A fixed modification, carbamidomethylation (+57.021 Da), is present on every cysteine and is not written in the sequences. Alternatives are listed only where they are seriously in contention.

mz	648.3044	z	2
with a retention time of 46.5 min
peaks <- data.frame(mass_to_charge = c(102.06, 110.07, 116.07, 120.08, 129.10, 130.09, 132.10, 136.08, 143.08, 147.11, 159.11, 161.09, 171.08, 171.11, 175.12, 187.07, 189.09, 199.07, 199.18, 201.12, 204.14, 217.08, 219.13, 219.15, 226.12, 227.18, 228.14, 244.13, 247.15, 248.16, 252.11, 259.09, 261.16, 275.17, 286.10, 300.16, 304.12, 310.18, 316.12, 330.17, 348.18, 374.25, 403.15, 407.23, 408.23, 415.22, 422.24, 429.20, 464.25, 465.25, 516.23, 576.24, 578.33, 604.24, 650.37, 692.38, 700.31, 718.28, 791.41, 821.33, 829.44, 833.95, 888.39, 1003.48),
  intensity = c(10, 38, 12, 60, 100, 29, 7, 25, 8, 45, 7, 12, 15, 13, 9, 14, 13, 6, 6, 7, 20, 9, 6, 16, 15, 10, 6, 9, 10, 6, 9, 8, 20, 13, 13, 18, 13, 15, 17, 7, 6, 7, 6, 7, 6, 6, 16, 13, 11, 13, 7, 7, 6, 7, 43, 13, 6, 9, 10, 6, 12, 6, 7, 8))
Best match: STDYHNLGFNK (90%)
Modified residues: none
Bond coverage: 9 of 10
Protein match: Pyrimidine-specific carbamoyl phosphate synthase-aspartate carbamoyl transferase (URA2, A0A1D8PTD1)
Protein positions: 830-840
Protein's organism: Candida albicans
Observed mass: 1294.594 Da
Labelled peaks:
147.11 y1
261.16 y2
408.23 y3
465.25 y4
578.33 y5
692.38 y6
829.44 y7
415.22 y7++
189.09 b2
304.12 b3
604.24 b5
718.28 b6
888.39 b8
129.10 y1-H2O
130.09 y1-NH3
244.13 y2-NH3
171.08 b2-H2O
286.10 b3-H2O
161.09 a2
576.24 a5
171.11 LG internal
199.07 TD-H2O internal
217.08 TD internal
228.14 NL internal
252.11 HN internal
110.07 H immonium
120.08 F immonium
136.08 Y immonium

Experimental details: Source organism: Candida albicans. Conditions of this sample: material: isolated mitochondria; extract: FASP trypsin digest. The protein sample was treated with trypsin for digestion. MS instrument: LTQ Orbitrap Elite | fragmentation: HCD.